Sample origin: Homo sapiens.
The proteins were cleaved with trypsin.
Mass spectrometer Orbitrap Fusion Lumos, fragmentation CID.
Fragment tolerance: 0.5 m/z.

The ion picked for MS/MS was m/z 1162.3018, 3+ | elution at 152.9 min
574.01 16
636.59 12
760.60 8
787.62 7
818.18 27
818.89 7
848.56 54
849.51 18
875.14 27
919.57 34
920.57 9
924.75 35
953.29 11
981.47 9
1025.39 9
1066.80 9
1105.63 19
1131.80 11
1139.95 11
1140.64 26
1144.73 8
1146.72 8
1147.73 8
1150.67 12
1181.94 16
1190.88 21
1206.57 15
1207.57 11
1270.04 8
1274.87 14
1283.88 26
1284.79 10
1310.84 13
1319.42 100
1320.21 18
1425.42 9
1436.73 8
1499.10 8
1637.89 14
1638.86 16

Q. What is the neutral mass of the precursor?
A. By the relation M = (m/z − 1.00728) × 3, M is 3483.884 Da.

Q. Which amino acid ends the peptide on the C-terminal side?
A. Lysine, K.

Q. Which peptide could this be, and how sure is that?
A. (+229.16)-SLK(+229.16)PFDFILDNVGGSTETWAPDFLK(+229.16) - 99%

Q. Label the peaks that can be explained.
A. {"1319.42": "b20^2", "848.56": "y5", "924.75": "b12^2", "919.57": "y6", "818.18": "b10^2", "875.14": "b11^2", "1283.88": "b19^2", "1190.88": "b18^2", "1105.63": "y7", "849.51": "y5 M+1", "574.01": "b6^2", "1638.86": "y13 M+1", "1206.57": "y8", "1637.89": "y13", "1274.87": "b19-H2O^2", "636.59": "y3", "953.29": "b13^2", "1207.57": "y8 M+1", "1425.42": "b22^2", "1066.80": "b16-H2O^2", "920.57": "y6 M+1", "1025.39": "b15^2", "981.47": "b14^2", "1499.10": "b23^2", "1146.72": "b6", "1436.73": "y10", "760.60": "b9^2", "787.62": "b3"}

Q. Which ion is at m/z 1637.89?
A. For m/z 1637.89, the assignment is y13: the last 13 residues (GGSTETWAPDFLK), charge 1+.

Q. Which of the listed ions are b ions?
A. b3, b6, b9, b10, b11, b12, b13, b14, b15, b18, b19, b20, b22 and b23.

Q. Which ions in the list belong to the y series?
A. y3, y5, y6, y7, y8, y10 and y13.

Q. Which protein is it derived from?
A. NAD(P)H oxidoreductase RTN4IP1, mitochondrial (RTN4IP1, Q8WWV3), residues 266 to 290.